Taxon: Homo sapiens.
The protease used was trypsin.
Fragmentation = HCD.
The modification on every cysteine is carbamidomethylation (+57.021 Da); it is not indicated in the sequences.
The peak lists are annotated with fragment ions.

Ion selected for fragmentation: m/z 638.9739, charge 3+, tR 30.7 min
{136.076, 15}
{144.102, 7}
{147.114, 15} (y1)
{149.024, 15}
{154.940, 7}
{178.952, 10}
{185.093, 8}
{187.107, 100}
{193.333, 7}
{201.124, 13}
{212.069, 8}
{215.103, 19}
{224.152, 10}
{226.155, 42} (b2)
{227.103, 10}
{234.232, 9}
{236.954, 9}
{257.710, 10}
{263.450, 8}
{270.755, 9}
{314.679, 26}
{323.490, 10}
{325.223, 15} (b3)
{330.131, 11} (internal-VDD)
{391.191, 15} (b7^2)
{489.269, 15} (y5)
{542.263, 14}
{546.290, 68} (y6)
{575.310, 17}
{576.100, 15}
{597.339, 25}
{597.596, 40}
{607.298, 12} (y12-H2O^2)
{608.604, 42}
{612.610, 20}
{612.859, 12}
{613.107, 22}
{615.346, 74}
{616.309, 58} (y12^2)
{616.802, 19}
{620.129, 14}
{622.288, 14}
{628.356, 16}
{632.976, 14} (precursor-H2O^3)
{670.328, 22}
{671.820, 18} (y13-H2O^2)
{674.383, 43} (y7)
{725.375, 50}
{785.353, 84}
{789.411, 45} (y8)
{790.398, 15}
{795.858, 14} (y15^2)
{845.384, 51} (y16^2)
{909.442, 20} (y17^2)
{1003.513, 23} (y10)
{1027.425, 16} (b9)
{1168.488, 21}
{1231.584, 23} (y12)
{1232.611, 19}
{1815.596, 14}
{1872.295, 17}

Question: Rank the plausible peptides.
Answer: PKVDDEPMDVDKGPGSTK 0.99

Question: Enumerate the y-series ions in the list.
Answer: y1, y5, y6, y7, y8, y10, y12, y15, y16 and y17.

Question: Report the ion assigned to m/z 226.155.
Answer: Identity of m/z 226.155: b2 - the first 2 residues (PK), charge 1+.

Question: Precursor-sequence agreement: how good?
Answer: With a calculated m/z of 638.9753, the error comes to -2.2 ppm.

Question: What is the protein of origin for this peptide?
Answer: Protein Red (IK, Q13123), residues 387 to 404.